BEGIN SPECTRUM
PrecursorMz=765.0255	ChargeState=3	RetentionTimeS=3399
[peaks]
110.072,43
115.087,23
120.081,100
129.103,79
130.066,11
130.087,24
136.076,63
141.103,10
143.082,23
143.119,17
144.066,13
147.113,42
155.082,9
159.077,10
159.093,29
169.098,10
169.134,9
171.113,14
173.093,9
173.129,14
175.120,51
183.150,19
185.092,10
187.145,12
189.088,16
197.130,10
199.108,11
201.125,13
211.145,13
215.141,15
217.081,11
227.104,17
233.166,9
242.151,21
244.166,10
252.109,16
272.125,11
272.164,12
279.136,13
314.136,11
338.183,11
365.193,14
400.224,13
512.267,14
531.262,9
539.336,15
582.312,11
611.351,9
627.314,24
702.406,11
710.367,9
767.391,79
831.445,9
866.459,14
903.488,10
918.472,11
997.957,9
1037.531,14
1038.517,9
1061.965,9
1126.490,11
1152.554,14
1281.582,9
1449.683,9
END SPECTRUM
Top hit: SAIQMPESPAEDGNVGQMLYR
Certainty: 99%
Modifications: none
Error: +1.4 ppm
Backbone bonds with an ion: 14 of 20
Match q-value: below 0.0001
Observed mass: 2292.055 Da
Assigned peaks: 175.120 = y(1) | 338.183 = y(2) | 582.312 = y(4) | 710.367 = y(5) | 767.391 = y(6) | 866.459 = y(7) | 1037.531 = y(9) | 1152.554 = y(10) | 1281.582 = y(11) | 1449.683 = y(13) | 159.077 = b(2) | 272.164 = b(3) | 400.224 = b(4) | 531.262 = b(5) | 244.166 = a(3) | 314.136 = int(PES) | 136.076 = Imm-Y

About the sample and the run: Proteolysis was carried out with trypsin. Fragmentation used: HCD.